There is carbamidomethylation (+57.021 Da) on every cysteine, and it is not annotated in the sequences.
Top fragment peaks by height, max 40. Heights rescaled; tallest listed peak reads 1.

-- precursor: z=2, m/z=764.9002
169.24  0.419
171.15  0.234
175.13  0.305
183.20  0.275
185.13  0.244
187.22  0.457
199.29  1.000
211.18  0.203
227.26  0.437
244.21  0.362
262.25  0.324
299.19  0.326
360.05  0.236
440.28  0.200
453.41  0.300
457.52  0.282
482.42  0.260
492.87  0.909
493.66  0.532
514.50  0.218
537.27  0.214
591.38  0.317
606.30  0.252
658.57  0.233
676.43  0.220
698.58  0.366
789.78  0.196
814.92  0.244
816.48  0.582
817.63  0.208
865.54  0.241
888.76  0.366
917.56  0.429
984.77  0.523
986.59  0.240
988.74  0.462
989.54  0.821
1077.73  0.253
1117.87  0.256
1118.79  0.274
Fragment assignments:
- 175.13: y1 +R
- 676.43: y6
- 917.56: y8 +QL
- 988.74: y9 +A
- 1117.87: y10 +E
- 185.13: b2 +IA
- 299.19: b3 +N
Best candidate: IANLEAQLAEAQ(deam)TR (uncertain, 55%)
Precursor neutral mass: 1527.786 Da

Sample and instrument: Digested with trypsin. Ions fragmented via HCD. Expect fragment mass errors of up to 0.5 m/z.